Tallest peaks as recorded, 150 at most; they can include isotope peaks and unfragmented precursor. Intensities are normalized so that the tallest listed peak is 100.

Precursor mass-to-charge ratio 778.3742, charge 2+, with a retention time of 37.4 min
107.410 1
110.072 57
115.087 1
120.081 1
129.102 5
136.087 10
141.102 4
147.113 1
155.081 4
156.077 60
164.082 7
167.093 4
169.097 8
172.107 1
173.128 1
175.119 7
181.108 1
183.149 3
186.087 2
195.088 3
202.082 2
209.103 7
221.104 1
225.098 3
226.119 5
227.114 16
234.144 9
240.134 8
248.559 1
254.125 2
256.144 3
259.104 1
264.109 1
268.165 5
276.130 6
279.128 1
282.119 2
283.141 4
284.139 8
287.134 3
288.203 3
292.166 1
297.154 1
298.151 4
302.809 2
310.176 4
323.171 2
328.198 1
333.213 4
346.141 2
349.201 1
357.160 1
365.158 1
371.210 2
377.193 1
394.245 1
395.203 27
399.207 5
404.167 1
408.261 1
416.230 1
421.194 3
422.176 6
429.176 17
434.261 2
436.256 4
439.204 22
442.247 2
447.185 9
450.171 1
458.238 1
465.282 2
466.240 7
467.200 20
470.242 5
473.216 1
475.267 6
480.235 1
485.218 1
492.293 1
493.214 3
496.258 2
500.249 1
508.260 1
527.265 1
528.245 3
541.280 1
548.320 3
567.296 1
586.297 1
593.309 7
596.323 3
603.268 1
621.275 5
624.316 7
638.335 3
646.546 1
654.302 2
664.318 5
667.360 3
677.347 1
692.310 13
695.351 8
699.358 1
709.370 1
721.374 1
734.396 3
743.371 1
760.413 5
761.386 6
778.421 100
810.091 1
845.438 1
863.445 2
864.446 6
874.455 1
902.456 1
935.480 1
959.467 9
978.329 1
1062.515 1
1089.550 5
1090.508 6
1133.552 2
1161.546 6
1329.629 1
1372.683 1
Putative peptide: ANSGHPGAPLGMAPAAH - 99%
Calculated monoisotopic mass: 1554.7361 Da
Precursor mass error: -1.5 ppm
Intensity explained: 52%
Bond coverage: 11 of 16
Specificity: one end was not made by the enzyme
Labelled peaks:
- 156.077: y1
- 227.114: y2
- 298.151: y3
- 395.203: y4
- 466.240: y5
- 654.302: y7
- 864.446: y9
- 935.480: y10
- 1089.550: y12
- 186.087: b2
- 467.200: b5
- 621.275: b7
- 692.310: b8
- 959.467: b11
- 480.235: b11++
- 1090.508: b12
- 1161.546: b13
- 1329.629: b15
- 209.103: y2-H2O
- 377.193: y4-H2O
- 450.171: b5-NH3
- 603.268: b7-H2O
- 439.204: a5
- 664.318: a8
- 1062.515: a12
- 1133.552: a13
- 141.102: internal AP-CO
- 155.081: internal PG
- 167.093: internal GH-CO
- 169.097: internal AP
- 195.088: internal GH
- 202.082: internal NS
- 226.119: internal PGA
- 240.134: internal APA
- 259.104: internal NSG
- 264.109: internal SGH-H2O
- 268.165: internal PLG
- 282.119: internal SGH
- 323.171: internal PGAP
- 357.160: internal GMAP
- 399.207: internal PLGM
- 436.256: internal PGAPL
- 470.242: internal PLGMA
- 567.296: internal PLGMAP
- 110.072: imm H

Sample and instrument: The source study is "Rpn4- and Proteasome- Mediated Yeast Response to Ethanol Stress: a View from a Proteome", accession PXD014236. This sample is of Saccharomyces cerevisiae origin. Sample conditions: medium: YPD. Digestion protease: trypsin. The instrument was Q Exactive HF.